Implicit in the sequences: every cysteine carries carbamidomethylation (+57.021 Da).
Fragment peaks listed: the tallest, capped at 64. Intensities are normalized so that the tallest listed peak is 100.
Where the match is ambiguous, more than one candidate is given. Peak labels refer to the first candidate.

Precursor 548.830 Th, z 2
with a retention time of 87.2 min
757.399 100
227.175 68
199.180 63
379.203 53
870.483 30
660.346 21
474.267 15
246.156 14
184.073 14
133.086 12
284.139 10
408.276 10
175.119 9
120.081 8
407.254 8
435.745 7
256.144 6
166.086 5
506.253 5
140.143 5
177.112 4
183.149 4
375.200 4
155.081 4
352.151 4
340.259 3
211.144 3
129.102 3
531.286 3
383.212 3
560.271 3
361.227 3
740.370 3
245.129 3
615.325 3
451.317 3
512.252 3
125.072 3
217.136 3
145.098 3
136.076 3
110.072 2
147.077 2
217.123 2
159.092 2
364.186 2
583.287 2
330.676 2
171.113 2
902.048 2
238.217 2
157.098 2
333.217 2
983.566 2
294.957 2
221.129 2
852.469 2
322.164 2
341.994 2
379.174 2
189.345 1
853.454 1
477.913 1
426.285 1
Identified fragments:
y(1): 175.119
y(2): 246.156
y(3): 375.200
y(4): 474.267
y(5): 660.346
y(5)++: 330.676
y(6): 757.399
y(6)++: 379.203
y(7): 870.483
y(7)++: 435.745
y(8): 983.566
b(2): 227.175
b(3): 340.259
y(5)-NH3++: 322.164
y(6)-NH3: 740.370
y(7)-H2O: 852.469
y(7)-NH3: 853.454
a(2): 199.180
int. LP-CO: 183.149
int. LP: 211.144
int. PW-CO: 256.144
int. PW: 284.139
int. PWVE: 512.252
int. PWVEA: 583.287
immonium W: 159.092
Proposed peptide: LILPWVEAR [very high]
Chemical formula: C53H85N13O12
Monoisotopic mass: 1095.6441 Da
Bonds covered: 8 of 8
Protein: Clathrin heavy chain (A0A0F7SQW9)
Residues: 857-865
Measured neutral mass: 1095.645 Da

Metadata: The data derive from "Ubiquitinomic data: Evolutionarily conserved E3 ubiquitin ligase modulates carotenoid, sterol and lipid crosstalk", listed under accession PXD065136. organism=Phaffia rhodozyma. Enzyme used for proteolysis: trypsin. Fragment spectra were generated by HCD and measured on Q Exactive HF-X.